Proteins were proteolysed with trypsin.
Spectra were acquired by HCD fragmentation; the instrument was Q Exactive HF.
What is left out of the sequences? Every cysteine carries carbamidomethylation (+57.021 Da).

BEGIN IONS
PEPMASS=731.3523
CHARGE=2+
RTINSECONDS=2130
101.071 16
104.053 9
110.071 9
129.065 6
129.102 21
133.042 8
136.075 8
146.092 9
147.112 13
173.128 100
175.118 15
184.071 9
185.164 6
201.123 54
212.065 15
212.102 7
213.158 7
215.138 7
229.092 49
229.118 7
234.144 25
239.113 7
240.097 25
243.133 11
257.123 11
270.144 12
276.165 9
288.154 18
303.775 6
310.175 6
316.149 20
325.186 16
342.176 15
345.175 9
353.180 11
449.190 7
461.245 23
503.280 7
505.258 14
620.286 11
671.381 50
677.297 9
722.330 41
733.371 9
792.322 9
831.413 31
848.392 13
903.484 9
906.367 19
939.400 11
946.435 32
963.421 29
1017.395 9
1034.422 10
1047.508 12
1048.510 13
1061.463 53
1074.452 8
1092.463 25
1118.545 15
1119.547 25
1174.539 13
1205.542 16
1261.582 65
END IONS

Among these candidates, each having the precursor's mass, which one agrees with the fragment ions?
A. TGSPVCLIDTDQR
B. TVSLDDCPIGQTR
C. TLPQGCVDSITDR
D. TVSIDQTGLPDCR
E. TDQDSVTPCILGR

Result: B, TVSLDDCPIGQTR.

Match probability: 0.99
Identified fragments: 101.071 [imm Q], 133.042 [imm C(cam)], 173.128 [a2], 175.118 [y1], 201.123 [b2], 229.118 [int. LD], 270.144 [b3-H2O], 276.165 [y2], 288.154 [b3], 316.149 [int. SLD], 461.245 [y4], 671.381 [y6], 831.413 [y7], 946.435 [y8], 1061.463 [y9], 1174.539 [y10], 1261.582 [y11]